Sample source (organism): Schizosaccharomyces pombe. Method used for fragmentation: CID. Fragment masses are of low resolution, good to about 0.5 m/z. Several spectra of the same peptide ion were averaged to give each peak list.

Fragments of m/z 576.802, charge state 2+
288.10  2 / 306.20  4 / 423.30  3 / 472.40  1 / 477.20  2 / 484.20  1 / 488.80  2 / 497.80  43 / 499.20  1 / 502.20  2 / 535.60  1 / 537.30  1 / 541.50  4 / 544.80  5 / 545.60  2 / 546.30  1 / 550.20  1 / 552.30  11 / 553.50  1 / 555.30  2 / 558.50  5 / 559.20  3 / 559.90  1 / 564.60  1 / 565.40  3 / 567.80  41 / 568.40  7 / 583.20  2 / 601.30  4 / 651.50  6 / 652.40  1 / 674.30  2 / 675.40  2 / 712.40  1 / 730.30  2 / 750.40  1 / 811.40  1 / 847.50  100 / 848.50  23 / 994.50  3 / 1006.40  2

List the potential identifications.
ASM(+15.99)PVVEYLK (prob. 0.99)

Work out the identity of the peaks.
- y3, 423.30
- y4, 552.30
- y5, 651.50
- y7, 847.50
- y8, 994.50
- y8^2, 497.80
- y9^2, 541.50
- b3, 306.20
- b5, 502.20
- b6, 601.30
- b7, 730.30
- b9, 1006.40
- y8-H2O^2, 488.80
- b3-H2O, 288.10
- b6-H2O, 583.20
- precursor-H2O^2, 567.80
- y5 isotope, 652.40
- y7 isotope, 848.50

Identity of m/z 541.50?
m/z: 541.50 | Ion: y9^2 | Description: the last 9 residues (SMPVVEYLK), charge 2+

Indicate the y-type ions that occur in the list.
y3, y4, y5, y7, y8 and y9.

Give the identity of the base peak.
The identity of the m/z 847.50 peak is y7: the last 7 residues (PVVEYLK), charge 1+.